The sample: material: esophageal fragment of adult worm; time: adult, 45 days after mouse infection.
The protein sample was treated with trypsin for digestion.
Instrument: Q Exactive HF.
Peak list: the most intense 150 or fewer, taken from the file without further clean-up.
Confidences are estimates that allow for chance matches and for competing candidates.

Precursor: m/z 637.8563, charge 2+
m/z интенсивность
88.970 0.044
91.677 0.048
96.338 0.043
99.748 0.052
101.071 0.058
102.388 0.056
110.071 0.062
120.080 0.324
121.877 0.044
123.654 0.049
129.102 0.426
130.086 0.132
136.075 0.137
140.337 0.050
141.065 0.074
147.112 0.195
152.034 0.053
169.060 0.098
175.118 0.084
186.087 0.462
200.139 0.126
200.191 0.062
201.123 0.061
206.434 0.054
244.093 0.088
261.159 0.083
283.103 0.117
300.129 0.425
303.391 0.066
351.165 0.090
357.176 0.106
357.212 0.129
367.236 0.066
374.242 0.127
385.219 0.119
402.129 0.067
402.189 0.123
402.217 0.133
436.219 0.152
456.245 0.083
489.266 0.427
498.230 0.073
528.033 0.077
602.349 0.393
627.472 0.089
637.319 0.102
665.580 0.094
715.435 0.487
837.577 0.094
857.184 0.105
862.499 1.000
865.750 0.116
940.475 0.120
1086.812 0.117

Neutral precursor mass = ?
(m/z − 1.00728) × 2 = 1273.698 Da.

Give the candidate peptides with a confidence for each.
ANNLFLIDQVK, 99%

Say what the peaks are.
| m/z | ion |
|---|---|
| 101.071 | immonium Q |
| 120.080 | immonium F |
| 129.102 | y1-H2O |
| 130.086 | y1-NH3 |
| 147.112 | y1 |
| 169.060 | b2-NH3 |
| 186.087 | b2 |
| 244.093 | internal DQ |
| 261.159 | internal LF |
| 283.103 | b3-NH3 |
| 300.129 | b3 |
| 357.176 | internal IDQ |
| 357.212 | y3-NH3 |
| 374.242 | y3 |
| 456.245 | internal IDQV |
| 489.266 | y4 |
| 602.349 | y5 |
| 715.435 | y6 |
| 862.499 | y7 |

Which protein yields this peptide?
Phosphorylase b kinase regulatory subunit (A0A3Q0KPK2), residues 1280 to 1290; it is shared, with other genes numbering 1.